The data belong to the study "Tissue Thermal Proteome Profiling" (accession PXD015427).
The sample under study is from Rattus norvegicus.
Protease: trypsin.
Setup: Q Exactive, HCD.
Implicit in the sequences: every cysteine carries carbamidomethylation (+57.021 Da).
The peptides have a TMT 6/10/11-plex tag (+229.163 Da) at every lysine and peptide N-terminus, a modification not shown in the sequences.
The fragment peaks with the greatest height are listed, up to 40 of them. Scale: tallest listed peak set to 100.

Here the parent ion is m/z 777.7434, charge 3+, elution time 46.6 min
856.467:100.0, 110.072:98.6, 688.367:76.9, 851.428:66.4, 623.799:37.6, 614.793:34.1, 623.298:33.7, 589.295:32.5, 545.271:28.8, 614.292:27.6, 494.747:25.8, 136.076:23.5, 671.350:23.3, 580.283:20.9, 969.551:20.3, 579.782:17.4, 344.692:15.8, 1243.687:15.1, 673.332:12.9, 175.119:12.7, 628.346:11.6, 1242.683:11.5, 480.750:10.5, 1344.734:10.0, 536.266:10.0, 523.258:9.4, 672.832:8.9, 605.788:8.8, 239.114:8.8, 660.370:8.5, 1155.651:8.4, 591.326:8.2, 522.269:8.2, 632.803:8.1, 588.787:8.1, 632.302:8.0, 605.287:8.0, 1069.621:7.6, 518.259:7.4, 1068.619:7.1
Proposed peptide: QCAVYHTSSVLPAPPFTAR
Probability: 99%
PTMs: only the fixed ones; Formula: C102[13C]4H164N27[15N]O29S; Calculated mass: 2330.2044 Da; Error: +1.7 ppm; Taxon: Rattus norvegicus; Observed mass: 2330.208 Da; Order not shown by the fragments: Q1-C2, P12-A13, P15-A18
What each peak is:
imm. H: 110.072
imm. Y: 136.076
y1: 175.119
int(HT): 239.114
y6++: 344.692
b6++: 494.747
b2: 518.259
b7-H2O++: 536.266
b7++: 545.271
b8-H2O++: 579.782
b8-H2O++ isotope: 580.283
b8++: 588.787
b3: 589.295
y5: 591.326
b9-H2O++: 623.298
b9-H2O++ isotope: 623.799
b9++: 632.302
b9++ isotope: 632.803
a4: 660.370
b10-H2O++: 672.832
b10-H2O++ isotope: 673.332
b4: 688.367
b5: 851.428
y8: 856.467
y9: 969.551
y10: 1068.619
y10 isotope: 1069.621
y11: 1155.651
y12: 1242.683
y12 isotope: 1243.687